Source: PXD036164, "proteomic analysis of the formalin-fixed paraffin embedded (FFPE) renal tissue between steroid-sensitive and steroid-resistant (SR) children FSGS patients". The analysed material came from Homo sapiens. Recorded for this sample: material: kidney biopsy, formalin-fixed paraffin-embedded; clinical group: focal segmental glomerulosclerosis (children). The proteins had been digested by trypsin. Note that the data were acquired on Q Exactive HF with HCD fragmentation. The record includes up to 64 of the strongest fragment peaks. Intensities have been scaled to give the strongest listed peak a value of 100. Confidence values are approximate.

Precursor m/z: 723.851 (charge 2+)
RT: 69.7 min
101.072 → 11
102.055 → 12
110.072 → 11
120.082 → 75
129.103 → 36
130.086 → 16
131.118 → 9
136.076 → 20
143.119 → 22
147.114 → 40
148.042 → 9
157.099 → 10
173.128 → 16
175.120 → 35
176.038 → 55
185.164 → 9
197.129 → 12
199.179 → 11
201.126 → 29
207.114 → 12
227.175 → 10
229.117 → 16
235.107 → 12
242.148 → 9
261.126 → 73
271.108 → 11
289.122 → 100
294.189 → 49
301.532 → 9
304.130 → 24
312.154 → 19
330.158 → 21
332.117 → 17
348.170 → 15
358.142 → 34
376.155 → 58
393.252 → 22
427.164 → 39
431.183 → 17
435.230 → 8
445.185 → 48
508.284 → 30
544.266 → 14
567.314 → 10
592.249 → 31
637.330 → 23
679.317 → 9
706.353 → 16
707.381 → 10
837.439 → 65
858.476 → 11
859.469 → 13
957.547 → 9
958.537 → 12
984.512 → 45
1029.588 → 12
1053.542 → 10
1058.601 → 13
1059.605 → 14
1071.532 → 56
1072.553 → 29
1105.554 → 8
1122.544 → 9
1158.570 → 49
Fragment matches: y1 +K 147.114, y3 +VF 393.252, y4 +D 508.284, y5 +E 637.330, y7 +LS 837.439, y8 +F 984.512, y9 +S 1071.532, y10 +S 1158.570, b1 +[Formyl]-M[Oxidation] 176.038, b2 +L 289.122, b3 +S 376.155, y1-18 129.103, y1-17 130.086, y6-18 706.353, y9-18 1053.542, b2-18 271.108, b3-18 358.142, b5-18 592.249, a1 148.042, a2 261.126, int LS-28 173.128, int LS 201.126, int SF-28 207.114, int SF 235.107, immonium E 102.055, immonium F 120.082
Candidates, best first:
1. [Formyl]-M[Oxidation]LSSFLSEDVFK (confidence 90%)
Modifications: formylation on the N-terminus and oxidation on M1
Chemical formula: C65H99N13O22S
Calculated mass: 1445.6748 Da
Measured neutral mass: 1445.687 Da
Residues the ladder does not order: L6-S7, V10-F11